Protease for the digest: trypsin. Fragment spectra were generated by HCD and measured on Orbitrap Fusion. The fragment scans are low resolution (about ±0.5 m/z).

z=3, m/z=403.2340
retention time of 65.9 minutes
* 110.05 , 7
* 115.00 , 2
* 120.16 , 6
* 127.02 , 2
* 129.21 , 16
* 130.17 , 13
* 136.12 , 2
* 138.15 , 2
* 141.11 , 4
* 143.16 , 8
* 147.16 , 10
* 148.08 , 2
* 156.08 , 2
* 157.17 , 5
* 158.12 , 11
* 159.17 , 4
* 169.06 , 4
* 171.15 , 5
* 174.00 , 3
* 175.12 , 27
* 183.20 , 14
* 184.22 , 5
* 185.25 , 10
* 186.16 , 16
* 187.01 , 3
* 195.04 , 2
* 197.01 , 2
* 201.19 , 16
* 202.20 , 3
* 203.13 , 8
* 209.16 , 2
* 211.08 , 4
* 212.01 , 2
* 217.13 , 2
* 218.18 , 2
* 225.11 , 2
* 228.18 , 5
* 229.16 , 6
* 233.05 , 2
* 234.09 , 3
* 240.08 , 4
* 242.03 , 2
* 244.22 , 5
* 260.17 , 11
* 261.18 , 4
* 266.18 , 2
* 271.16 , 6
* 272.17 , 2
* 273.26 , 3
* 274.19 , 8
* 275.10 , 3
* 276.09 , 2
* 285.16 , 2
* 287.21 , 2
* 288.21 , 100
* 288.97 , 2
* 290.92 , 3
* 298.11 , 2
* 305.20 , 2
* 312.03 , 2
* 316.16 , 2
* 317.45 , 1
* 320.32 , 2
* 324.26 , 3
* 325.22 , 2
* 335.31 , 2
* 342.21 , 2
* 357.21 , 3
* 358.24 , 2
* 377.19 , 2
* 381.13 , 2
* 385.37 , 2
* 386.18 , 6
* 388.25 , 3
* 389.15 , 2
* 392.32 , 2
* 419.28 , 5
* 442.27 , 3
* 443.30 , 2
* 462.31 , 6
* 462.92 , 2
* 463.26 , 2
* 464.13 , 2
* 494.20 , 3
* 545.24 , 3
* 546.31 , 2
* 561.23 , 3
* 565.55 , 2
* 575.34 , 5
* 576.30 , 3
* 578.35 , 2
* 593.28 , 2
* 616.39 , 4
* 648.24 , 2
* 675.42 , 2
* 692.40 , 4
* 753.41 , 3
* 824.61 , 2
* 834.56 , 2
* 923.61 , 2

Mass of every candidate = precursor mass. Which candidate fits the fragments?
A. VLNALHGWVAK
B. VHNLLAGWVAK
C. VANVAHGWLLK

Final answer: C, VANVAHGWLLK.

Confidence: 99%
Fragment matches: 129.21 y1-H2O, 260.17 y2, 147.16 y1, 143.16 a2, 110.05 immonium H, 462.31 y8++, 171.15 b2, 616.39 y5, 753.41 y6